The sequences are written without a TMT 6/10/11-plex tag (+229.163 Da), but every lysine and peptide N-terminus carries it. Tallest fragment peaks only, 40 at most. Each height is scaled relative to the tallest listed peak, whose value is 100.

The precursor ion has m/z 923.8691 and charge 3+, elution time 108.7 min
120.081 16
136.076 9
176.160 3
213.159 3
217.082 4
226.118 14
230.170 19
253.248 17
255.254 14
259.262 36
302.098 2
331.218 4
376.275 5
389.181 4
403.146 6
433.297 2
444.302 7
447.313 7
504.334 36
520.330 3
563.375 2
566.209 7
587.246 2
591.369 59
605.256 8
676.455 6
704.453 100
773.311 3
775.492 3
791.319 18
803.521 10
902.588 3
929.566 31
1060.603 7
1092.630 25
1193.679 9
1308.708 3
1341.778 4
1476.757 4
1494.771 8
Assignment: TLFLPQYTDADFILVVLSGKA [0.50] / TIFLPQYTDADFILVVLSGKA [0.50]
These differ only by I and L, which have the same mass.
Neutral mass: 2768.585 Da
Labelled peaks (top candidate): 120.081 [imm. F], 136.076 [imm. Y], 213.159 [internal-LV], 217.082 [internal-TD], 226.118 [internal-PQ], 230.170 [whole tag], 302.098 [internal-DAD], 331.218 [b1], 389.181 [internal-PQY], 403.146 [internal-TDAD], 444.302 [b2], 447.313 [y2], 504.334 [y3], 563.375 [a3], 591.369 [b3], 605.256 [internal-PQYTD], 704.453 [b4], 803.521 [y6], 902.588 [y7], 929.566 [b6], 1092.630 [b7], 1193.679 [b8], 1308.708 [b9], 1476.757 [b11-H2O], 1494.771 [b11]

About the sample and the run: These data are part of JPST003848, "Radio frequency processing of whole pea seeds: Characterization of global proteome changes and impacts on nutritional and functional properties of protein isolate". The sample under study is from Lathyrus oleraceus subsp. oleraceus. Proteins were cut into peptides with trypsin. These spectra were measured on Q Exactive.